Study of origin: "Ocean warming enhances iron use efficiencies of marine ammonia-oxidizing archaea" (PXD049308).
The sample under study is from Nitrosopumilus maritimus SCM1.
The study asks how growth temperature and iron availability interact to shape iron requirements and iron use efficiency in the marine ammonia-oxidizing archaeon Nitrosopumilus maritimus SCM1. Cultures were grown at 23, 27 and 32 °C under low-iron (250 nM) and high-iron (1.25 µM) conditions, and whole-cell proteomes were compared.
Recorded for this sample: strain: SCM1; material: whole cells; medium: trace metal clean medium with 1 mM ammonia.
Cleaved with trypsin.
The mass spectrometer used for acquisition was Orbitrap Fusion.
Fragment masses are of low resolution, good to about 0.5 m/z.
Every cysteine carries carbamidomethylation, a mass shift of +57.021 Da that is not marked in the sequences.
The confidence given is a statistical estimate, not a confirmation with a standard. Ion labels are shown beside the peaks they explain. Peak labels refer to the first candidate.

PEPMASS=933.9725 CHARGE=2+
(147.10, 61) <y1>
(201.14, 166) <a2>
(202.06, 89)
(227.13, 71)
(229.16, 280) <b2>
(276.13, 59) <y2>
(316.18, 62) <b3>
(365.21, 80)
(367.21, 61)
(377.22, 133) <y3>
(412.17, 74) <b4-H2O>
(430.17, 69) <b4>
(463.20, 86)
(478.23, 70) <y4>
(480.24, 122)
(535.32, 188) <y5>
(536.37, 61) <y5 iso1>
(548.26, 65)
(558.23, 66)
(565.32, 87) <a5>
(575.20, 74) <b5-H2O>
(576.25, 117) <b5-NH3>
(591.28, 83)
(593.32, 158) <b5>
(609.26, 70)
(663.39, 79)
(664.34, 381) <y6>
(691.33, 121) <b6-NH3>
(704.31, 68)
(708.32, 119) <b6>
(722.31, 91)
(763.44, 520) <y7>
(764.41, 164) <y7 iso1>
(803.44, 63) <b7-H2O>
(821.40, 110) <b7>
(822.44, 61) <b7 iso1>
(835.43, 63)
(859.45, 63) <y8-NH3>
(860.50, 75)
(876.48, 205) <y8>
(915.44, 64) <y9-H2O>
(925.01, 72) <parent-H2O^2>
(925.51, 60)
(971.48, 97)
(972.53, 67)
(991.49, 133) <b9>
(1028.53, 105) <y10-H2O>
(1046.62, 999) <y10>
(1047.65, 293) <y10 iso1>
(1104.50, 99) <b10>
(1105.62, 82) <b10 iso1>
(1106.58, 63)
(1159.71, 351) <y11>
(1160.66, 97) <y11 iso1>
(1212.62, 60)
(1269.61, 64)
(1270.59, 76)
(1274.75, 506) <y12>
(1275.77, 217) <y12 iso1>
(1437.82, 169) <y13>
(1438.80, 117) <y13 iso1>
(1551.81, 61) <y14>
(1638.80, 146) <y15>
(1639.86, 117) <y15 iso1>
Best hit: VESNYDILGIVEGTTEK (confidence 99%)
Modified residues: none | Chemical formula: C81H131N19O31 | Calculated monoisotopic mass: 1865.9258 Da | Mass error: +2.5 ppm | Explained intensity: 81% | Protein: Heat shock protein DnaJ domain protein (Nmar_1767, A9A3W3) | Protein positions: 2-18 | Taxon: Nitrosopumilus maritimus